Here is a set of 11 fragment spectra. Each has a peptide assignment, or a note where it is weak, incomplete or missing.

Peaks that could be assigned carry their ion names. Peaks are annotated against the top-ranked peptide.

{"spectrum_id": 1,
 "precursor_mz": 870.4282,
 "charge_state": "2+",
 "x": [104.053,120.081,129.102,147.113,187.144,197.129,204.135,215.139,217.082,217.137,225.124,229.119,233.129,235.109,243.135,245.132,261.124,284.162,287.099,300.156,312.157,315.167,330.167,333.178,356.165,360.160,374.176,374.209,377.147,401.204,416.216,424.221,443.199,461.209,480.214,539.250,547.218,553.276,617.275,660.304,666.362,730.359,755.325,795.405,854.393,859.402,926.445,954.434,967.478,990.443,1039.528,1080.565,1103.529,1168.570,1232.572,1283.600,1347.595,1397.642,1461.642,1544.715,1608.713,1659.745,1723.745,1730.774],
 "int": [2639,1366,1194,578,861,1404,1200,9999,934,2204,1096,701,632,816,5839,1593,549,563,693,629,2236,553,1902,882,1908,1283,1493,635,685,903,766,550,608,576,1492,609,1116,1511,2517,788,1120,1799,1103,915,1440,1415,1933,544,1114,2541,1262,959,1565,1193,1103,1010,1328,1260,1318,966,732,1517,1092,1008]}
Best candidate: no reliable match

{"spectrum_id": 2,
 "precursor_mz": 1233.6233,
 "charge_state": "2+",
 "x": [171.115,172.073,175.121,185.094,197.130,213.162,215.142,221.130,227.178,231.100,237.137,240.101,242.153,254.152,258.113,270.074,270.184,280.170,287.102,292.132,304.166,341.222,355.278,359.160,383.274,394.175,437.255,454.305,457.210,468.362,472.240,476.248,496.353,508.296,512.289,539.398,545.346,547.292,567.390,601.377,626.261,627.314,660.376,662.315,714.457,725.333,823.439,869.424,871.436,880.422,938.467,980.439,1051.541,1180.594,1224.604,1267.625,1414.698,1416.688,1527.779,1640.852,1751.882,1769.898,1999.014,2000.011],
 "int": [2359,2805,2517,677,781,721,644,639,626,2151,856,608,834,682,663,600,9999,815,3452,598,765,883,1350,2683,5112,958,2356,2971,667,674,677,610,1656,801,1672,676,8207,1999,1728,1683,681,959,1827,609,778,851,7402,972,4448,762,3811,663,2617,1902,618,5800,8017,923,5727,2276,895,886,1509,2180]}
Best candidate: unassigned

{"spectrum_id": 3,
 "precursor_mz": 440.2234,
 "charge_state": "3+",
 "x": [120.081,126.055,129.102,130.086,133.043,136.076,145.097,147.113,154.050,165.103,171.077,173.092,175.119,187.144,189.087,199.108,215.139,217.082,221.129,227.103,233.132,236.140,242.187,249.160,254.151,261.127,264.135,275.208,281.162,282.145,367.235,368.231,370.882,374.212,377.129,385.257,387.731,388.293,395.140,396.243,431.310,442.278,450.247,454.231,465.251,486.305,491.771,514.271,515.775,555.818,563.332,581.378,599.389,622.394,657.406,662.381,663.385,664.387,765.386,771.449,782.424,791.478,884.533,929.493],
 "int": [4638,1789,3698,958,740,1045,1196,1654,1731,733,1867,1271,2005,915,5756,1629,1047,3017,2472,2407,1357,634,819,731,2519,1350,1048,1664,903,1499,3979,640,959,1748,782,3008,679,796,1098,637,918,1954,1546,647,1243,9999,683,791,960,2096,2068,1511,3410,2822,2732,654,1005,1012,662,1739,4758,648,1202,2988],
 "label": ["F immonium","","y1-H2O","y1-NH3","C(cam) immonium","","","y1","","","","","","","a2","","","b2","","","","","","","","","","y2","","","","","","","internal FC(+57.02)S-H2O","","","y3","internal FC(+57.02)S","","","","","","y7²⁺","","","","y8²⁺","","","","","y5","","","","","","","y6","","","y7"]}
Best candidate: SEATFC(+57.02)SFLKK selected as M+1 (prob. 99%)

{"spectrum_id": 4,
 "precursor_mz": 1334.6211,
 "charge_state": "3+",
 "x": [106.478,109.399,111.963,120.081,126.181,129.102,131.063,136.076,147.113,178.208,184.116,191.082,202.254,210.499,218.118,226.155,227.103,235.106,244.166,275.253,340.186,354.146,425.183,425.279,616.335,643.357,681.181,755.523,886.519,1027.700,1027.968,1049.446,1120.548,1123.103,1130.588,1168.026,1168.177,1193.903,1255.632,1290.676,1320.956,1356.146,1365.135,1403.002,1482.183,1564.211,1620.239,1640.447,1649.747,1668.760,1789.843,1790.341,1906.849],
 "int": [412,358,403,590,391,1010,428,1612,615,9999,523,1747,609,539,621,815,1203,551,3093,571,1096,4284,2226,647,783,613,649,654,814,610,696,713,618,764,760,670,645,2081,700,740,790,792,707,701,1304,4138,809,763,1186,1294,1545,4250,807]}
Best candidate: unassigned

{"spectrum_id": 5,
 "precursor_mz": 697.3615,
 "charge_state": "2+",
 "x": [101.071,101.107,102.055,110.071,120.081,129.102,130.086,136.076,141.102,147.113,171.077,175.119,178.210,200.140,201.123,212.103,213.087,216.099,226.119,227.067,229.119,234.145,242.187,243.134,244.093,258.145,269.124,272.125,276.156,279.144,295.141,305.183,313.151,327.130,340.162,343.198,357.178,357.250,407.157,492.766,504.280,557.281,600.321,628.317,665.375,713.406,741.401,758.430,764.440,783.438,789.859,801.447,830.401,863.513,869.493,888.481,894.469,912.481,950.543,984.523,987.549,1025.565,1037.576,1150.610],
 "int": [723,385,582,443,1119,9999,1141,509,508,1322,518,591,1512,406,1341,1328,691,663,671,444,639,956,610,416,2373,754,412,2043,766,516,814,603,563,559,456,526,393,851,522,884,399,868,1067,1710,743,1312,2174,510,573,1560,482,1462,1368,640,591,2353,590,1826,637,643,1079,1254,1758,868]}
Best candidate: no confident match

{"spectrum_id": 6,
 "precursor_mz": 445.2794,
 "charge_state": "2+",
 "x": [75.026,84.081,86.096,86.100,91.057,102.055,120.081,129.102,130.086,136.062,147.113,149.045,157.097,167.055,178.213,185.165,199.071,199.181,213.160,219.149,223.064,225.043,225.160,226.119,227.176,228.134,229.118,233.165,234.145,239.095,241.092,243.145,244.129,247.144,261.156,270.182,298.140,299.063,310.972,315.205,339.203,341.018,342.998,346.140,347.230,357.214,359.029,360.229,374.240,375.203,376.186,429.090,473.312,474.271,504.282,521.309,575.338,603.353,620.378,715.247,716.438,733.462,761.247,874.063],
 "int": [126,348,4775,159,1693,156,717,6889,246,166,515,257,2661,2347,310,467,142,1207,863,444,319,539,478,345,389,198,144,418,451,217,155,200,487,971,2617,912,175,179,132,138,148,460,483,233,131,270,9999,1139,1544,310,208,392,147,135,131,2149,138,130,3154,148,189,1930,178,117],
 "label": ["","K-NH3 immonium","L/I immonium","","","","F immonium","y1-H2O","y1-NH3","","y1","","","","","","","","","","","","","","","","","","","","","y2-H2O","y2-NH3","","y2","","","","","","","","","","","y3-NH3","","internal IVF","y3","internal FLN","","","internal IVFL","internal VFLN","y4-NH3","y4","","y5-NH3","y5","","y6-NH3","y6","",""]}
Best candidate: (+42.01)-IIVFLNK selected as M+1 (prob. 90%)

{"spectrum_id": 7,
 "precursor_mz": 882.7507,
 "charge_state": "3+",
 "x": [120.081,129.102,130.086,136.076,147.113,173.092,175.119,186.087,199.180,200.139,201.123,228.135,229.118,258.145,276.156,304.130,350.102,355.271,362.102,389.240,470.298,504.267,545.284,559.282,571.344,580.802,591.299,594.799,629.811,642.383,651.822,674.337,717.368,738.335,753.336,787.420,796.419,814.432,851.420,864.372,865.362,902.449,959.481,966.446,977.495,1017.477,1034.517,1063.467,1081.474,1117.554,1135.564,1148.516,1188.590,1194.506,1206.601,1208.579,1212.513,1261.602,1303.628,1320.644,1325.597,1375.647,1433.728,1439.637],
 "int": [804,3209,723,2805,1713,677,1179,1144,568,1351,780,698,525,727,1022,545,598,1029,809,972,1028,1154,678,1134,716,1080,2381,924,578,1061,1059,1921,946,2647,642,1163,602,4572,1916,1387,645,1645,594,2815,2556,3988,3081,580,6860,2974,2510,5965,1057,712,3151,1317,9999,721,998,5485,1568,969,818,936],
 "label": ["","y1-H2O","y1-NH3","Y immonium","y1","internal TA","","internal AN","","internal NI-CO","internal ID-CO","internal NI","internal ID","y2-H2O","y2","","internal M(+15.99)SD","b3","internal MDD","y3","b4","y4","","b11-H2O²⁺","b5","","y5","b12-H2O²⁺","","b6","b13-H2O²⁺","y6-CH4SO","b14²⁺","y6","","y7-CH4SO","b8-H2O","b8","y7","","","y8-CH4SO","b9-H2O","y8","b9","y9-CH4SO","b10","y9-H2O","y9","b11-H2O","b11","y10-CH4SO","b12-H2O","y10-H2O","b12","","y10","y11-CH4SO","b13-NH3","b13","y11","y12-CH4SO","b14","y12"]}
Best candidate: KLIDTAGDYGTANIMDDIM(+15.99)SDLEK selected as M+1 (prob. 99%)

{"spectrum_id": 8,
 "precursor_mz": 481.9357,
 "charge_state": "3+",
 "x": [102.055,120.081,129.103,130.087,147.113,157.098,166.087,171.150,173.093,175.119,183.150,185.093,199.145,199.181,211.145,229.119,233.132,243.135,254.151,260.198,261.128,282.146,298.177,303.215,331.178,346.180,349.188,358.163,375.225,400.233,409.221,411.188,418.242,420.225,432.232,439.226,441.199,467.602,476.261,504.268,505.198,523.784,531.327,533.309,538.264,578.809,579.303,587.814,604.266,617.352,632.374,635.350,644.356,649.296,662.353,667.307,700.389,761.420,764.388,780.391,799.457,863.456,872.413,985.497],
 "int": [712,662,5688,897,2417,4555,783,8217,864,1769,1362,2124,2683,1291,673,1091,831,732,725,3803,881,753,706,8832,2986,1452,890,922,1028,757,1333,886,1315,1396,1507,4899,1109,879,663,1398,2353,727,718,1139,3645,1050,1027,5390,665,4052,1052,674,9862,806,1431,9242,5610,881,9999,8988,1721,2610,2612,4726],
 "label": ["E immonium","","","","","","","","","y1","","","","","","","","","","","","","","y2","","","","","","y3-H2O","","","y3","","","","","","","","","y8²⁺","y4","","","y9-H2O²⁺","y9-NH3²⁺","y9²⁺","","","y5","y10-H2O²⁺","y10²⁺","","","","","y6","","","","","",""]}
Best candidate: (+42.01)-LLQREETLDKR selected as M+1 (prob. 90%)

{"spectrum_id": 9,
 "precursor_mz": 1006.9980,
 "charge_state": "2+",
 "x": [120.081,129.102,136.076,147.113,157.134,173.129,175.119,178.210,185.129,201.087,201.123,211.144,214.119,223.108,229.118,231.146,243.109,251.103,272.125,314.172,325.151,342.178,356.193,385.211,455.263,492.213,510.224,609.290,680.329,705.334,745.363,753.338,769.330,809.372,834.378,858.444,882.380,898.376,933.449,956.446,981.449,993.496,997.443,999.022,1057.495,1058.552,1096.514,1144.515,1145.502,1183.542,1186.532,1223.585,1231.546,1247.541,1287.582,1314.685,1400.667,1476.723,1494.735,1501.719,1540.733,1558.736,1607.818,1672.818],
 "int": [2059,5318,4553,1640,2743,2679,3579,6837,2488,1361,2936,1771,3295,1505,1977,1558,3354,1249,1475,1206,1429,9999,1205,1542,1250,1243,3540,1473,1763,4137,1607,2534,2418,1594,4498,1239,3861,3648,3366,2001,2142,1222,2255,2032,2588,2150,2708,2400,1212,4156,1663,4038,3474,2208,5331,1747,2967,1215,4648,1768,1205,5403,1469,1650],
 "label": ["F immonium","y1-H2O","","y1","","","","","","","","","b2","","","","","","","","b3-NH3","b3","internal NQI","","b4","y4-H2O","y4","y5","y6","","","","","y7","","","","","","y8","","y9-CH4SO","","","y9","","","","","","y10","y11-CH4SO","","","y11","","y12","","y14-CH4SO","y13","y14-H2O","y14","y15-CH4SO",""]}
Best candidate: VNQIGTLTETFEAVEM(+15.99)SK (prob. 99%)

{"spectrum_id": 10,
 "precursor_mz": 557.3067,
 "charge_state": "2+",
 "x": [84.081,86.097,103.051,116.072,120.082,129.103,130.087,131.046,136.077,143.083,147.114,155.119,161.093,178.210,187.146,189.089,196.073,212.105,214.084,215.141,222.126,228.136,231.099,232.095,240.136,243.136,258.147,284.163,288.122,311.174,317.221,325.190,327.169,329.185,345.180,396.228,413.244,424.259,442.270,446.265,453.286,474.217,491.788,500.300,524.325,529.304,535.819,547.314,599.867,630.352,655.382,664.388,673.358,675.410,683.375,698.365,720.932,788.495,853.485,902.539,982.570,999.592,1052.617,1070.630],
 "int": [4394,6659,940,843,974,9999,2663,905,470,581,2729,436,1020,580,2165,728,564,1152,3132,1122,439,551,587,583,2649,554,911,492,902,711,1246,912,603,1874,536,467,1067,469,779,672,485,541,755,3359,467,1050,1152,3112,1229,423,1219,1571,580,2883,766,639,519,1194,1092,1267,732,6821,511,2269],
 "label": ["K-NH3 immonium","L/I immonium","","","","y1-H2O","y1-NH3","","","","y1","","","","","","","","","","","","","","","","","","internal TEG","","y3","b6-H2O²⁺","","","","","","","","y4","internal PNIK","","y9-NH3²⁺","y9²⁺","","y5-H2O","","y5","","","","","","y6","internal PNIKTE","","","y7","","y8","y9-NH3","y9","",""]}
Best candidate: (+42.01)-APNIKTEGLK selected as M+1 (prob. 90%)

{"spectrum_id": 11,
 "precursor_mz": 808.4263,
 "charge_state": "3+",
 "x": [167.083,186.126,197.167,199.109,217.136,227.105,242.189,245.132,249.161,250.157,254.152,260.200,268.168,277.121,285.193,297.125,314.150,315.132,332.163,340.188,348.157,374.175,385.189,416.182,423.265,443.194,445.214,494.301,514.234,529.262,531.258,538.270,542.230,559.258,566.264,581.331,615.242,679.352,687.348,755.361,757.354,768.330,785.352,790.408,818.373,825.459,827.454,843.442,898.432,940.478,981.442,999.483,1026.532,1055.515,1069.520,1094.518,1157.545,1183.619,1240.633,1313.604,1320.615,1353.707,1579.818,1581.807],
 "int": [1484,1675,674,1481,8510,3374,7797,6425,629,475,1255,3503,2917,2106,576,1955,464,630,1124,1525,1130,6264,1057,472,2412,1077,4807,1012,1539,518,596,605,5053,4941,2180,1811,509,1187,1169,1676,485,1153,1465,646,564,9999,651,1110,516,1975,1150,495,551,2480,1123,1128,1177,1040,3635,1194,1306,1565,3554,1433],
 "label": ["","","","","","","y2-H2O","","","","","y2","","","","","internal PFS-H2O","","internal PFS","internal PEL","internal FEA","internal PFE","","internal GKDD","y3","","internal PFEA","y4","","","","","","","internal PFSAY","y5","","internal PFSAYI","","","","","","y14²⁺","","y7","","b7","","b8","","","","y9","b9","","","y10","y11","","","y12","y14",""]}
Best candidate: (+42.01)-LKPFEAN(+0.98)PELGKDDPFSAYIK selected as M+1 (prob. 60%) / (+42.01)-LKPFEANPELGKDDPFSAYIK selected as M+2 (prob. 30%)

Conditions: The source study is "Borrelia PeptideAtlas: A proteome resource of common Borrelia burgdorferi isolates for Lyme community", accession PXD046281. Species: Borreliella burgdorferi. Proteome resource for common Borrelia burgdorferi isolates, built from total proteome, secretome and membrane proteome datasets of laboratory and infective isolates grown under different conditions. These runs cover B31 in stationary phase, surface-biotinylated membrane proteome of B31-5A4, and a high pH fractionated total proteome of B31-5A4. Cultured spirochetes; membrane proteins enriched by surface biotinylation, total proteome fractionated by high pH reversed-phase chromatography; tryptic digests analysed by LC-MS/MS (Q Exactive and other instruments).